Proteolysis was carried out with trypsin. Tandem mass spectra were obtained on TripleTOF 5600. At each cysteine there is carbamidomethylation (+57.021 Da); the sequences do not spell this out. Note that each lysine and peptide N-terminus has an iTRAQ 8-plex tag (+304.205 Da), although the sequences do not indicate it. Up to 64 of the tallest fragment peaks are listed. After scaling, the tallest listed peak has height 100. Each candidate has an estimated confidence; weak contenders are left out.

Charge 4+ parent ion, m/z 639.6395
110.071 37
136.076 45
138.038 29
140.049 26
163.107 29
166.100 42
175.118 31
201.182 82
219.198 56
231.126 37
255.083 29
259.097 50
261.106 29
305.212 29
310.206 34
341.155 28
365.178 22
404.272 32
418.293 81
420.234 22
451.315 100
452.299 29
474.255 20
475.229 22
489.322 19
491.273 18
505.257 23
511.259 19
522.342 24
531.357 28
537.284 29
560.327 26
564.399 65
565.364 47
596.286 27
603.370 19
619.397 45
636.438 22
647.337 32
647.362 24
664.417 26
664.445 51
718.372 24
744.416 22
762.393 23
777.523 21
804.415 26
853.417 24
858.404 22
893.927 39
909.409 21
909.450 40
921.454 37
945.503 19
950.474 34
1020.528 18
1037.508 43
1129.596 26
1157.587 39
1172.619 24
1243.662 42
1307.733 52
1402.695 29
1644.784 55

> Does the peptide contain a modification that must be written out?
None.

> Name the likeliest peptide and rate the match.
  HFEQVQVAVPIILNVLK [near certain]

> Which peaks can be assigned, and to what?
y_1 (451.32) | y_2 (564.40) | b_8 (1243.66) | imm(H) (110.07) | b_6^2 (537.28) | intact tag (305.21) | b_7 (1172.62) | b_3 (718.37) | b_5 (945.50)

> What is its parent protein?
Aberrant root formation protein (Ahy_B06g083467, A0A444YPZ4), residues 293 to 309; number of other genes with the same peptide: 2.

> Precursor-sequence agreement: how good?
The calculated m/z equals 639.6438; accordingly, the error equals -6.7 ppm.

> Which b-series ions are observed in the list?
b3, b5, b6, b7 and b8.